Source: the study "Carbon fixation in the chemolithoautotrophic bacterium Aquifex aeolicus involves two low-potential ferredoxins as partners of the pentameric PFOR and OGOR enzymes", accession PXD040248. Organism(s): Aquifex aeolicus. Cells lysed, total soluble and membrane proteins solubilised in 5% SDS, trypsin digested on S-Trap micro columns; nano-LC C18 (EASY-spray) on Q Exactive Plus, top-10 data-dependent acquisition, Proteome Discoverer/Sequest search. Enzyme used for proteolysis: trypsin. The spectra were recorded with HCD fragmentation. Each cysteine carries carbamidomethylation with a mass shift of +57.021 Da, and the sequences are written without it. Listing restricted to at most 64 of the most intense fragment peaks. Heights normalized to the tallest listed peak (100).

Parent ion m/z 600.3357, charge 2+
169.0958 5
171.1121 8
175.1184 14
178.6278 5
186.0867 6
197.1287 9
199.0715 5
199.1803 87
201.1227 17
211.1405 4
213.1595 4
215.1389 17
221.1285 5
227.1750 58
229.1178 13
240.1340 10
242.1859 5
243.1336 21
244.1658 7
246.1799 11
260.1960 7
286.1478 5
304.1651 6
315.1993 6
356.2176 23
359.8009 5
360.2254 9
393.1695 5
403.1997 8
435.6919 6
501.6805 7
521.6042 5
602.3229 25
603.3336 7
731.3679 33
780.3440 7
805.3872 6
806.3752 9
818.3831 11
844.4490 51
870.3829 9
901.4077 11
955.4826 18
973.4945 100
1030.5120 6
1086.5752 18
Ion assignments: [(199.1803, "a2"), (215.1389, "internal-LE-CO"), (227.1750, "b2"), (243.1336, "internal-LE"), (246.1799, "y2"), (356.2176, "b3"), (360.2254, "y3"), (602.3229, "y5"), (731.3679, "y6"), (844.4490, "y7"), (955.4826, "y8-H2O"), (973.4945, "y8"), (1086.5752, "y9")]
Candidate: ILELENQNVK
Match confidence: high
Modified residues: none | Elemental formula: C52H90N14O18 | Intensity explained: 66% | Cleavages seen: 7 of 9 | Protein: Carboxyl-terminal protease (prc, O66985) | Organism: Aquifex aeolicus | Precursor neutral mass: 1198.657 Da | Order not shown by the fragments: N6-Q7, V9-K10